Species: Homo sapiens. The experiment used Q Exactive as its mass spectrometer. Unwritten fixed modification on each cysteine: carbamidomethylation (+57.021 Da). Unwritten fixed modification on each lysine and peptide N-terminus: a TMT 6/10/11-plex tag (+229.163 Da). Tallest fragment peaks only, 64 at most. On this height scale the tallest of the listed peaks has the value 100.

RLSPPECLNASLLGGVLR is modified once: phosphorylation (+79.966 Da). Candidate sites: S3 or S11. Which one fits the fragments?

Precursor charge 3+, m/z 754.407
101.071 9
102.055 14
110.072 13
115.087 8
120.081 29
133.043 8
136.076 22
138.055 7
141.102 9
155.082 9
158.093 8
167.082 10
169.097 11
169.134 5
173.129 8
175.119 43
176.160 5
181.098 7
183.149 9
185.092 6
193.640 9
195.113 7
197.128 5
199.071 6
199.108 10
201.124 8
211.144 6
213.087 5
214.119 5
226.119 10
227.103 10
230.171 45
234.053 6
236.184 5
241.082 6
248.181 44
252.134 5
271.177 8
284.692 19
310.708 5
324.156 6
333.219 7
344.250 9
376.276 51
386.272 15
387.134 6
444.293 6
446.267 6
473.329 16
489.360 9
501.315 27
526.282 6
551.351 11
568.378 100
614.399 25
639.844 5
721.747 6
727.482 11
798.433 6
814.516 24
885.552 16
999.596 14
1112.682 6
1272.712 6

The modified residue is S3: RLS[+79.9663]PPECLNASLLGGVLR. Localization to S3 is in line with y8 at 814.516, y9 at 885.552 and y10 at 999.596; localization to S11 is not.

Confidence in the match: 0.99
Fragment annotation: 568.378: b3-H3PO4 | 230.171: intact tag | 175.119: y1 | 501.315: y5 | 614.399: y6 | 814.516: y8 | 284.692: b3-H3PO4++ | 885.552: y9 | 386.272: b1 | 999.596: y10 | 102.055: Imm-E | 727.482: y7 | 227.103: int(PE) | 199.108: int(PE-CO) | 193.640: b1++ | 271.177: y2-NH3 | 158.093: y1-NH3 | 133.043: Imm-C(cam) | 173.129: int(SL-CO) | 201.124: int(SL) | 195.113: int(PP) | 333.219: b4-H3PO4++ | 324.156: int(PPE) | 446.267: b6-H3PO4++ | 444.293: y4 | 1272.712: y12 | 798.433: y15++ | 526.282: b7-H3PO4++ | 387.134: int(PEC) | 721.747: precursor-H3PO4+++ | 1112.682: y11 | 214.119: int(GGV) | 639.844: b9-H3PO4++